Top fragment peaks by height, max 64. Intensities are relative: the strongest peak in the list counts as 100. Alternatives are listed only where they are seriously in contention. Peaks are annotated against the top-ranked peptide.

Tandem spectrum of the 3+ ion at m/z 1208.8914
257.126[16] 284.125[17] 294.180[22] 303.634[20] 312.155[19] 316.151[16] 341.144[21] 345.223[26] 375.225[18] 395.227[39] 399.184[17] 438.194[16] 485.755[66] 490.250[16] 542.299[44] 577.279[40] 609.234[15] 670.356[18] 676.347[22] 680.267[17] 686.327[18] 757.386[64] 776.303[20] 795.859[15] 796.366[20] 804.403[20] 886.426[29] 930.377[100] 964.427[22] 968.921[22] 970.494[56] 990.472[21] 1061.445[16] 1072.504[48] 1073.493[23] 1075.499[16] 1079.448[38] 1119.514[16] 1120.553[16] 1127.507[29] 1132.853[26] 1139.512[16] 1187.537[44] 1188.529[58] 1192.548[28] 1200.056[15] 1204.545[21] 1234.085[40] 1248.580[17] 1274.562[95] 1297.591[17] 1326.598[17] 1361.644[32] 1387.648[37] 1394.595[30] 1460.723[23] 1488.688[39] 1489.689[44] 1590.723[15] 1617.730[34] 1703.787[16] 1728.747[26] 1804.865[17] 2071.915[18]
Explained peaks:
  375.23 y3+
  490.25 y4+
  577.28 y5+
  676.35 y6+
  804.40 y7+
  990.47 y8+
  1119.51 y9+
  1132.85 y29+++
  1234.09 y20++
  1248.58 y10+
  1361.64 y11+
  1460.72 y12+
  1703.79 y14+
  1804.87 y15+
Interpretation: DIPGPGEETFDPWLEHTNEVLEEWQVSDVEK
ID confidence: 90%
Alternatives: none in contention
Modified residues: none | Calculated monoisotopic mass: 3623.6580 Da | Precursor mass error: -1.6 ppm | Cleavages seen: 14 of 30 | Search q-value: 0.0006 | Taxon: Homo sapiens | Precursor neutral mass: 3623.652 Da | Residues whose order the peaks leave open: D1-I2, P3-D11, P12-H16, N18-E19, V29-K31
Probable co-eluting peptide: EALKDEYDDLSDLTAAQQETLSDWESQFTFK, charge 3, m/z 1208.56; its peaks: y2+ 294.18, y3+ 395.23, y5+ 670.36, b6+ 686.33, y6+ 757.39, y7+ 886.43, b8+ 964.43, y8+ 1072.50, b9+ 1079.45, y9+ 1187.54, y10+ 1274.56, y11+ 1387.65, b12+ 1394.60, y12+ 1488.69, y13+ 1617.73

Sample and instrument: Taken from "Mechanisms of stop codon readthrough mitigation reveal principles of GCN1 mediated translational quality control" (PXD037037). Species in the dataset: Caenorhabditis elegans and Homo sapiens. The proteins had been digested by trypsin. Note that the data were acquired on Q Exactive HF with HCD fragmentation.